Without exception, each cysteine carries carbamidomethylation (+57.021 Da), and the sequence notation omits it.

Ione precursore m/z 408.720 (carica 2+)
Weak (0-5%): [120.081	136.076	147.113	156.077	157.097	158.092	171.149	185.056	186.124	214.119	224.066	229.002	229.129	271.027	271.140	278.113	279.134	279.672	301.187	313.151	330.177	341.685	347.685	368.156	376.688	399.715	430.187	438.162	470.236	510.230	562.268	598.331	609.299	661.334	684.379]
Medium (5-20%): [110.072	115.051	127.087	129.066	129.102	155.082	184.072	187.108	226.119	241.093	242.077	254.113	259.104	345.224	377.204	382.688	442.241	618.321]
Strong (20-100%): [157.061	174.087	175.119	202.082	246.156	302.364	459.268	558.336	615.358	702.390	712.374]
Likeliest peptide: NSGVNVAR 0.99
Molecular formula: C32H57N13O12 | Bonds covered: 7 of 7 | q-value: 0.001
What each peak is: 615.358 (y6+), 459.268 (y4+), 202.082 (b2+), 174.087 (a2+), 702.390 (y7+), 558.336 (y5+), 175.119 (y1+), 246.156 (y2+), 345.224 (y3+), 259.104 (b3+), 442.241 (y4-NH3+), 129.102 (GV-CO internal), 242.077 (b3-NH3+), 184.072 (b2-H2O+), 241.093 (b3-H2O+), 185.056 (b2-NH3+), 684.379 (y7-H2O+), 399.715 (precursor-H2O++), 229.129 (y2-NH3+), 186.124 (VN-CO internal), 214.119 (VN internal), 271.140 (GVN internal), 598.331 (y6-NH3+), 279.672 (y5++), 157.097 (GV internal), 158.092 (y1-NH3+)

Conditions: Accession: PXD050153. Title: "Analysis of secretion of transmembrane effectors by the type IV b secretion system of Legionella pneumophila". Taxonomy: Legionella pneumophila. Proteins were proteolysed with trypsin. Spectra were acquired by HCD fragmentation; the instrument was Q Exactive.